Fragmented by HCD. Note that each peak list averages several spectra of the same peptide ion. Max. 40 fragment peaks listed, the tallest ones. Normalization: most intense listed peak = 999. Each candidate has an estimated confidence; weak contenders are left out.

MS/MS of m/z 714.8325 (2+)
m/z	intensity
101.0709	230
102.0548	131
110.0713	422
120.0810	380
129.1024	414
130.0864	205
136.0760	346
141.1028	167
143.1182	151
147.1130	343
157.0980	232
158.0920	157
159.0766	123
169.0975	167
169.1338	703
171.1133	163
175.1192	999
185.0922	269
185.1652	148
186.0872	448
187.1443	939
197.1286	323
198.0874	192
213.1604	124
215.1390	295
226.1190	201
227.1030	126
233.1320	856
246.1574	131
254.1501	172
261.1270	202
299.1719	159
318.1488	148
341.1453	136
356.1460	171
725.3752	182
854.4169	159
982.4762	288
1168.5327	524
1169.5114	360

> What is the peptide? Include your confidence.
M(ox)IGEGAENFAFAR 0.99

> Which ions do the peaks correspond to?
y1+ 175.1192
y2+ 246.1574
y6+ 725.3752
y7+ 854.4169
y9+ 982.4762
y11+ 1168.5327
b2+ 261.1270
b3+ 318.1488
y1-NH3+ 158.0920
b2-CH4SO+ 197.1286
b3-CH4SO+ 254.1501
a2+ 233.1320
imm E 102.0548
imm F 120.0810

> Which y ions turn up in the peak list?
y1, y2, y6, y7, y9 and y11.